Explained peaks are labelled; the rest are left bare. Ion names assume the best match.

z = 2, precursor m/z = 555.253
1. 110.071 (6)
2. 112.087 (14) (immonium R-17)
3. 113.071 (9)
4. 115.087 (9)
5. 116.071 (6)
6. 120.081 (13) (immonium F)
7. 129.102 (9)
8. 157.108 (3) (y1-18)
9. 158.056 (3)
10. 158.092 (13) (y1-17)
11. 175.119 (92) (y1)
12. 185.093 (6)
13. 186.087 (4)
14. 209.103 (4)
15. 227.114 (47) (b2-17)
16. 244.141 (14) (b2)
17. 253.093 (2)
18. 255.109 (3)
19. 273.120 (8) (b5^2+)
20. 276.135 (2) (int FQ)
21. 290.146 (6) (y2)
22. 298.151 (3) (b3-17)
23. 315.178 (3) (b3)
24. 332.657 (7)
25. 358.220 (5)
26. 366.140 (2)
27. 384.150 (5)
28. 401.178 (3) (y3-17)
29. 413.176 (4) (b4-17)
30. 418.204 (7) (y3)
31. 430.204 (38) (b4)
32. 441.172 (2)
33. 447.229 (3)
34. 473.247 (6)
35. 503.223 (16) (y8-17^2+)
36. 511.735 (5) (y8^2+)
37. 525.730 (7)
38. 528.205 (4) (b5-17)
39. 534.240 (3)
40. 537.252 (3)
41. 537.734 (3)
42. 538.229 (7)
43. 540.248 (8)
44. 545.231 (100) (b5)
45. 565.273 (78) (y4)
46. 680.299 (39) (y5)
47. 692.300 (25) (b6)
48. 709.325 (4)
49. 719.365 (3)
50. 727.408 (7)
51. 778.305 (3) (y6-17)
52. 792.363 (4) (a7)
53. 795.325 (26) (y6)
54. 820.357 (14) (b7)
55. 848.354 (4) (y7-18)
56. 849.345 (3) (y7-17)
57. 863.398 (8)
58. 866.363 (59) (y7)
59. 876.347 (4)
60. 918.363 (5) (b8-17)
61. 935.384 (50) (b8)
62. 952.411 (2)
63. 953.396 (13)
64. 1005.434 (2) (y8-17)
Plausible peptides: {"SRADDFQDR": "very strong, 99%"}
Calculated monoisotopic mass: 1108.4897 Da; Matched intensity: 81%; Observed mass: 1108.491 Da

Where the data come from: The peptides result from digestion with trypsin. Acquired on Orbitrap Exploris 480 with HCD.